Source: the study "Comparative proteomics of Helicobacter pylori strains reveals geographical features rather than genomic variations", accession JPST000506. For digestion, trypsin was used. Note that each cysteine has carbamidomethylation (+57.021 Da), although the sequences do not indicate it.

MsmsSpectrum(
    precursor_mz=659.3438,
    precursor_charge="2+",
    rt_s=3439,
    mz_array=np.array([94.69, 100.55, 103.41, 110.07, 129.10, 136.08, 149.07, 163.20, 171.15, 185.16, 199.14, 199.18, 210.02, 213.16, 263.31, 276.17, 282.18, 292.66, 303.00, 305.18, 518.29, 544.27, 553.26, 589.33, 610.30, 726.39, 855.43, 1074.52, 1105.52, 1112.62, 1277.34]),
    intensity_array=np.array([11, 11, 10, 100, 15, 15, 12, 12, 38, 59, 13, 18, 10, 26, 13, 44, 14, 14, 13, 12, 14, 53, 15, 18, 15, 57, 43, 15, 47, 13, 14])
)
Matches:
  VLSYEHAIETR (prob. 99%)
PTMs: none; Elemental formula: C58H92N16O19; Monoisotopic mass: 1316.6725 Da; Mass error: +0.4 ppm; Matched intensity: 59%; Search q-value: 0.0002; Protein: Cysteine desulfurase (BIZ48_05495, A0A1Q9J8T5); Position in protein: 371-381; Organism: Helicobacter pylori; Neutral mass: 1316.673 Da; Order taken from the database: V1-L2, S3-Y4, I8-E9, T10-R11
Assigned peaks: 276.17 (y2) | 518.29 (y4) | 589.33 (y5) | 726.39 (y6) | 855.43 (y7) | 1105.52 (y9) | 553.26 (y9^2) | 213.16 (b2) | 282.18 (b3-H2O) | 185.16 (a2) | 110.07 (imm H) | 136.08 (imm Y)